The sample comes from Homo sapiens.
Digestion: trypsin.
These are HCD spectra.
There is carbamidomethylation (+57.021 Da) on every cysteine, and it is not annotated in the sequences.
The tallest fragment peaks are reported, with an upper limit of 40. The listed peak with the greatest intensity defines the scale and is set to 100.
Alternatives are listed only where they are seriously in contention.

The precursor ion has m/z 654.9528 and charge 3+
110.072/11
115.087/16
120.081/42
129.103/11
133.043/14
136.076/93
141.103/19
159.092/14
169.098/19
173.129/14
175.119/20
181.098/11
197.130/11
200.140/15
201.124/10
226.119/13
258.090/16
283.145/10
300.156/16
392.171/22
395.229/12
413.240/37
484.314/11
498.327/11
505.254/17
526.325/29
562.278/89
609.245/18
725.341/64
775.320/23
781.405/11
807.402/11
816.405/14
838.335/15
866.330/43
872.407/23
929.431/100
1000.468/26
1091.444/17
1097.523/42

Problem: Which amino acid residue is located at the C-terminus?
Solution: The residue is arginine (R).

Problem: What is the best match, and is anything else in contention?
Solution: YCREPCPAGFYGLGCR (99%)

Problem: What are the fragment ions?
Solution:
175.119  y1
392.171  y3
505.254  y4
562.278  y5
725.341  y6
872.407  y7
929.431  y8
1000.468  y9
1097.523  y10
609.245  b4
866.330  b6
1091.444  b9
838.335  a6
141.103  int PA-CO
169.098  int PA
226.119  int PAG
258.090  int PC
120.081  immonium F
133.043  immonium C(cam)
136.076  immonium Y

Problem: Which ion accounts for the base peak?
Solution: The ion y8 gives the peak at m/z 929.431; it corresponds to the last 8 residues (GFYGLGCR), charge 1+.

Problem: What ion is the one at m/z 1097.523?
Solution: The ion y10 accounts for m/z 1097.523: the last 10 residues (PAGFYGLGCR), charge 1+.